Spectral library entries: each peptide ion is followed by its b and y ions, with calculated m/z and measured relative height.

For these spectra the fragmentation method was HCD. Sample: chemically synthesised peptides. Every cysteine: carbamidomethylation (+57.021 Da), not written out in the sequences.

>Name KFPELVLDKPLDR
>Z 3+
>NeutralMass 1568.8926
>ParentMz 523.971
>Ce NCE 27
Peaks
moz:175.119 abundance:4.7 ann:y1
moz:250.645 abundance:2.8 ann:y4++
moz:276.171 abundance:9.4 ann:b2
moz:290.146 abundance:0.2 ann:y2
moz:314.692 abundance:3.5 ann:y5++
moz:357.713 abundance:0.4 ann:b6++
moz:372.206 abundance:0.9 ann:y6++
moz:403.230 abundance:0.8 ann:y3
moz:428.748 abundance:3.1 ann:y7++
moz:478.282 abundance:1.7 ann:y8++
moz:500.283 abundance:18.4 ann:y4
moz:502.266 abundance:1.2 ann:b4
moz:534.824 abundance:4.9 ann:y9++
moz:535.816 abundance:0.7 ann:b9++
moz:599.346 abundance:3.4 ann:y10++
moz:615.350 abundance:3.1 ann:b5
moz:628.378 abundance:6.1 ann:y5
moz:647.872 abundance:100.0 ann:y11++
moz:698.398 abundance:2.0 ann:b12++
moz:714.419 abundance:4.2 ann:b6
moz:721.406 abundance:30.3 ann:y12++
moz:743.405 abundance:7.4 ann:y6
moz:827.503 abundance:2.0 ann:b7
moz:856.489 abundance:6.3 ann:y7
moz:942.529 abundance:4.2 ann:b8
moz:955.557 abundance:2.3 ann:y8
moz:1068.641 abundance:1.5 ann:y9
moz:1070.625 abundance:0.5 ann:b9
moz:1197.684 abundance:0.6 ann:y10

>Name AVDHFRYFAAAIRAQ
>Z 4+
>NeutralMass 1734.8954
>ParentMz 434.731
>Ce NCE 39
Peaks
moz:147.076 abundance:20.6 ann:y1
moz:171.113 abundance:20.7 ann:b2
moz:218.114 abundance:17.4 ann:y2
moz:244.153 abundance:1.1 ann:y4++
moz:279.672 abundance:1.4 ann:y5++
moz:286.140 abundance:4.7 ann:b3
moz:297.149 abundance:0.9 ann:b7+++
moz:346.171 abundance:9.1 ann:b8+++
moz:363.688 abundance:63.9 ann:b6++
moz:374.215 abundance:92.4 ann:y3
moz:423.199 abundance:7.4 ann:b4
moz:445.219 abundance:38.0 ann:b7++
moz:484.262 abundance:2.2 ann:y12+++
moz:487.299 abundance:100.0 ann:y4
moz:518.754 abundance:38.5 ann:b8++
moz:554.272 abundance:25.5 ann:b9++
moz:558.336 abundance:69.8 ann:y5
moz:570.267 abundance:3.2 ann:b5
moz:583.825 abundance:1.0 ann:y10++
moz:589.791 abundance:4.1 ann:b10++
moz:629.373 abundance:16.9 ann:y6
moz:657.359 abundance:8.3 ann:y11++
moz:700.410 abundance:2.5 ann:y7
moz:725.889 abundance:1.1 ann:y12++
moz:726.368 abundance:12.0 ann:b6
moz:783.402 abundance:0.8 ann:y13++
moz:795.420 abundance:2.7 ann:b14++
moz:847.478 abundance:0.9 ann:y8
moz:889.432 abundance:9.5 ann:b7
moz:1036.500 abundance:7.7 ann:b8
moz:1107.537 abundance:5.1 ann:b9
moz:1178.574 abundance:0.8 ann:b10

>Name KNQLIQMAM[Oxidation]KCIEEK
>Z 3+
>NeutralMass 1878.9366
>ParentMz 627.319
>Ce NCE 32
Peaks
moz:147.113 abundance:98.7 ann:y1
moz:203.103 abundance:7.3 ann:y3++
moz:276.155 abundance:98.4 ann:y2
moz:299.190 abundance:16.4 ann:b5++
moz:363.219 abundance:24.2 ann:b6++
moz:371.204 abundance:18.0 ann:b3
moz:403.707 abundance:13.3 ann:y6++
moz:405.198 abundance:22.9 ann:y3
moz:477.225 abundance:19.3 ann:y7++
moz:484.288 abundance:52.5 ann:b4
moz:512.744 abundance:11.9 ann:y8++
moz:518.282 abundance:20.8 ann:y4
moz:578.264 abundance:14.5 ann:y9++
moz:597.372 abundance:63.0 ann:b5
moz:642.293 abundance:23.0 ann:y10++
moz:678.313 abundance:69.9 ann:y5
moz:681.838 abundance:18.1 ann:b11++
moz:698.835 abundance:30.9 ann:y11++
moz:725.430 abundance:69.1 ann:b6
moz:738.380 abundance:16.2 ann:b12++
moz:755.377 abundance:26.6 ann:y12++
moz:802.901 abundance:23.4 ann:b13++
moz:806.408 abundance:50.6 ann:y6
moz:819.407 abundance:27.2 ann:y13++
moz:856.471 abundance:31.2 ann:b7
moz:876.428 abundance:100.0 ann:y14++
moz:927.508 abundance:22.7 ann:b8
moz:953.443 abundance:29.5 ann:y7
moz:1024.480 abundance:36.0 ann:y8
moz:1155.521 abundance:27.1 ann:y9
moz:1283.579 abundance:15.0 ann:y10
moz:1396.663 abundance:10.8 ann:y11

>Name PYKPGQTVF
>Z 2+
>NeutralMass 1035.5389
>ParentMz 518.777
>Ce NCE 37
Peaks
moz:166.086 abundance:100.0 ann:y1
moz:261.123 abundance:72.0 ann:b2
moz:265.155 abundance:26.3 ann:y2
moz:336.179 abundance:5.2 ann:b6++
moz:386.703 abundance:34.1 ann:b7++
moz:389.218 abundance:54.2 ann:b3
moz:436.237 abundance:5.5 ann:b8++
moz:494.261 abundance:19.8 ann:y4
moz:543.293 abundance:4.0 ann:b5
moz:648.335 abundance:57.6 ann:y6
moz:671.351 abundance:23.1 ann:b6
moz:772.399 abundance:48.2 ann:b7
moz:776.430 abundance:45.6 ann:y7
moz:871.467 abundance:10.2 ann:b8
moz:939.493 abundance:24.3 ann:y8

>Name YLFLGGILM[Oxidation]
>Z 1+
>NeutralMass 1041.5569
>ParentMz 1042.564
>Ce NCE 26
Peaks
moz:166.053 abundance:11.8 ann:y1
moz:277.155 abundance:12.6 ann:b2
moz:279.137 abundance:34.6 ann:y2
moz:392.221 abundance:7.6 ann:y3
moz:424.223 abundance:30.0 ann:b3
moz:449.243 abundance:14.3 ann:y4
moz:506.264 abundance:32.6 ann:y5
moz:537.307 abundance:9.8 ann:b4
moz:594.329 abundance:7.9 ann:b5
moz:619.348 abundance:31.9 ann:y6
moz:651.350 abundance:64.5 ann:b6
moz:764.434 abundance:100.0 ann:b7
moz:766.417 abundance:32.2 ann:y7
moz:877.518 abundance:41.3 ann:b8

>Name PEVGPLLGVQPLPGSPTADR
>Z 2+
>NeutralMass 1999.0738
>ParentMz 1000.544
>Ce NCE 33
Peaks
moz:175.119 abundance:22.2 ann:y1
moz:227.103 abundance:53.8 ann:b2
moz:290.146 abundance:3.0 ann:y2
moz:326.171 abundance:28.2 ann:b3
moz:361.183 abundance:3.0 ann:y3
moz:383.193 abundance:20.3 ann:b4
moz:462.231 abundance:1.4 ann:y4
moz:480.245 abundance:4.8 ann:b5
moz:559.283 abundance:20.3 ann:y5
moz:593.329 abundance:23.8 ann:b6
moz:646.315 abundance:4.2 ann:y6
moz:703.337 abundance:5.2 ann:y7
moz:706.413 abundance:18.6 ann:b7
moz:763.435 abundance:10.0 ann:b8
moz:800.390 abundance:74.3 ann:y8
moz:809.452 abundance:3.1 ann:y16++
moz:837.962 abundance:2.3 ann:y17++
moz:862.503 abundance:8.5 ann:b9
moz:887.497 abundance:1.3 ann:y18++
moz:913.474 abundance:6.2 ann:y9
moz:990.562 abundance:8.1 ann:b10
moz:1010.527 abundance:100.0 ann:y10
moz:1087.615 abundance:0.9 ann:b11
moz:1138.585 abundance:28.6 ann:y11
moz:1200.699 abundance:3.3 ann:b12
moz:1237.654 abundance:14.8 ann:y12
moz:1294.675 abundance:84.0 ann:y13
moz:1407.759 abundance:21.8 ann:y14
moz:1520.843 abundance:3.4 ann:y15
moz:1617.896 abundance:8.9 ann:y16
moz:1674.917 abundance:11.1 ann:y17
moz:1773.986 abundance:2.3 ann:y18

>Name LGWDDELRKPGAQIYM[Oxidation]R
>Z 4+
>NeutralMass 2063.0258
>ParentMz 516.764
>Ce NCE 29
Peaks
moz:171.113 abundance:5.6 ann:b2
moz:175.119 abundance:0.5 ann:y1
moz:243.112 abundance:0.1 ann:y3++
moz:322.154 abundance:0.2 ann:y2
moz:450.255 abundance:1.8 ann:y11+++
moz:476.239 abundance:2.1 ann:y8++
moz:485.218 abundance:2.4 ann:y3
moz:493.270 abundance:1.8 ann:y12+++
moz:531.612 abundance:4.0 ann:y13+++
moz:540.287 abundance:0.5 ann:y9++
moz:569.954 abundance:10.0 ann:y14+++
moz:598.302 abundance:1.9 ann:y4
moz:618.338 abundance:1.0 ann:y10++
moz:631.981 abundance:36.6 ann:y15+++
moz:650.988 abundance:100.0 ann:y16+++
moz:674.880 abundance:1.3 ann:y11++
moz:716.289 abundance:0.2 ann:b6
moz:726.360 abundance:0.7 ann:y5
moz:733.873 abundance:0.8 ann:b13++
moz:739.401 abundance:1.6 ann:y12++
moz:790.415 abundance:0.5 ann:b14++
moz:796.914 abundance:3.4 ann:y13++
moz:854.419 abundance:8.2 ann:y7
moz:854.428 abundance:8.2 ann:y14++
moz:951.472 abundance:0.9 ann:y8